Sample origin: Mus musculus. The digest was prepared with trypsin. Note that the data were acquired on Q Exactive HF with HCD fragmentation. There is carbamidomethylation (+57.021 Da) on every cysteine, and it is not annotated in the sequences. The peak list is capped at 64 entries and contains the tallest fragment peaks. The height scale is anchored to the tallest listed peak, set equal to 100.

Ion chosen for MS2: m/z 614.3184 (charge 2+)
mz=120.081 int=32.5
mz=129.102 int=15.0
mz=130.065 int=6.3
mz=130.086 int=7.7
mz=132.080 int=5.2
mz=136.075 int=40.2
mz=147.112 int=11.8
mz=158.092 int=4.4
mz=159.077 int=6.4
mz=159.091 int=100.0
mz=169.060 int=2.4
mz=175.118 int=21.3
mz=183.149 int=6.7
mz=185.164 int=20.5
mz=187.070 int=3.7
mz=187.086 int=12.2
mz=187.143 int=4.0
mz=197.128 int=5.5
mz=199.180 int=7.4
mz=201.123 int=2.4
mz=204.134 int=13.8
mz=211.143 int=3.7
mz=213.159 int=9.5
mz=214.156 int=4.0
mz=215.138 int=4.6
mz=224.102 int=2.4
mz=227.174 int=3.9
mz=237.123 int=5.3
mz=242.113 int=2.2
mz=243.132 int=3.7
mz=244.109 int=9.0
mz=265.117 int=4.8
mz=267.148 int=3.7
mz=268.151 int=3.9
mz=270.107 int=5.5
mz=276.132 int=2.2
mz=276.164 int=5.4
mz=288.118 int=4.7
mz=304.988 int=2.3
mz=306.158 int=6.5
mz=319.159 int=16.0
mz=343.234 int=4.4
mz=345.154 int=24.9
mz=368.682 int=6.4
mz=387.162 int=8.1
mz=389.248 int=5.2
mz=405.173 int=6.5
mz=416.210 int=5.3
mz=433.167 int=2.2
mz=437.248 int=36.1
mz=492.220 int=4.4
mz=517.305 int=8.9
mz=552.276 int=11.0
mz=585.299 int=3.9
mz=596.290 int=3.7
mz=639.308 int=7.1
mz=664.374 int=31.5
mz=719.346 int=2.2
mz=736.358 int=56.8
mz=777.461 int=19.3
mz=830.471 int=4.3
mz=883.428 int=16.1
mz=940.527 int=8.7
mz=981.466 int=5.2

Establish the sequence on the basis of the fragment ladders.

Precursor m/z 614.3184, charge 2+, neutral mass 1226.622 Da.

y series, C-terminal residue first, counted from water plus a proton (19.018):
y1 175.118: +156.100 = R
y2 276.164: +101.046 = T
y3 389.248: +113.084 = L/I
y4 517.305: +128.057 = Q
y5 664.374: +147.069 = F
y6 777.461: +113.087 = L/I
y7 940.527: +163.066 = Y
Step from the last y ion to MH+: 287.10 = a gap, left open

b series | from N-terminus | start H+ (1.007):
b? 187.070: +186.063 = possibly W, or A + D, or E + G (order not shown)
b? 288.118: +101.048 = T

From these steps alone: <gap 186.063>TYLFQLTR. Read L as L or I.

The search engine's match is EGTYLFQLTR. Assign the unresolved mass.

186.063: EG, 186.064 by calculation
Total: 1226.630 Da calculated, 1226.622 Da from the precursor.

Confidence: 99%
Fragment matches:
- immonium F, 120.081
- immonium Y, 136.075
- y1-NH3, 158.092
- a2, 159.077
- b2-H2O, 169.060
- y1, 175.118
- b2, 187.070
- b3-H2O, 270.107
- y2, 276.164
- b3, 288.118
- y3, 389.248
- b4-H2O, 433.167
- y4, 517.305
- internal-YLFQ, 552.276
- y5, 664.374
- y6, 777.461
- y7, 940.527